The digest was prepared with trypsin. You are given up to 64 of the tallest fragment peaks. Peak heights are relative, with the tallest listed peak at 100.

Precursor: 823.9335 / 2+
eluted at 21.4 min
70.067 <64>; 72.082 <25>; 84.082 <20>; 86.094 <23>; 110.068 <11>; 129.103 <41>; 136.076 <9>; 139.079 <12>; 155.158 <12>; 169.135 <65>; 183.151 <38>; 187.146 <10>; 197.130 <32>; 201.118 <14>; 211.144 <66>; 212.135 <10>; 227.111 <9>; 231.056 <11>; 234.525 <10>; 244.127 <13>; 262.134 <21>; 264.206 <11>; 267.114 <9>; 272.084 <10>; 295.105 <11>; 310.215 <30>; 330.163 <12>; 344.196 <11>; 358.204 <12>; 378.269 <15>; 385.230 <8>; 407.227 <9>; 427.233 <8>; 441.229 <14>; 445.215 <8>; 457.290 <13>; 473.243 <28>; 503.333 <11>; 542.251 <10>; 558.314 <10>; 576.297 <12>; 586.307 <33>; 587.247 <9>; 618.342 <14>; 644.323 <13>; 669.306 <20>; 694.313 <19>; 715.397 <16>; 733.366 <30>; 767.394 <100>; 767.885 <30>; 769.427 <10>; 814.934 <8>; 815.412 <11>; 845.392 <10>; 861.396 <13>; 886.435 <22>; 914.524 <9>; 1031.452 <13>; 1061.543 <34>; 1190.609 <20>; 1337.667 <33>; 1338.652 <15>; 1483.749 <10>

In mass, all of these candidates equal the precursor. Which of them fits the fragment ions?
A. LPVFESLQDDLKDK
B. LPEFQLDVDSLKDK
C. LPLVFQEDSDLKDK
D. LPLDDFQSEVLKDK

A (LPVFESLQDDLKDK). Matched fragment ions of the b and y series: 13 for A, 4 for B, 5 for C and 4 for D.

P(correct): 0.99
Fragment annotation: 262.134 is y2, 503.333 is y4, 618.342 is y5, 733.366 is y6, 1061.543 is y9, 1190.609 is y10, 1337.667 is y11, 767.394 is y13^2, 211.144 is b2, 310.215 is b3, 457.290 is b4, 586.307 is b5, 914.524 is b8, 129.103 is y1-H2O, 244.127 is y2-H2O, 1483.749 is b13-NH3, 183.151 is a2, 814.934 is parent-H2O^2, 815.412 is parent-NH3^2, 169.135 is internal-PV-CO, 197.130 is internal-PV, 330.163 is internal-ESL, 344.196 is internal-PVF, 473.243 is internal-PVFE, 70.067 is imm P, 72.082 is imm V, 84.082 is imm K-NH3, 86.094 is imm L/I, 767.885 is y13^2 isotope, 1338.652 is y11 isotope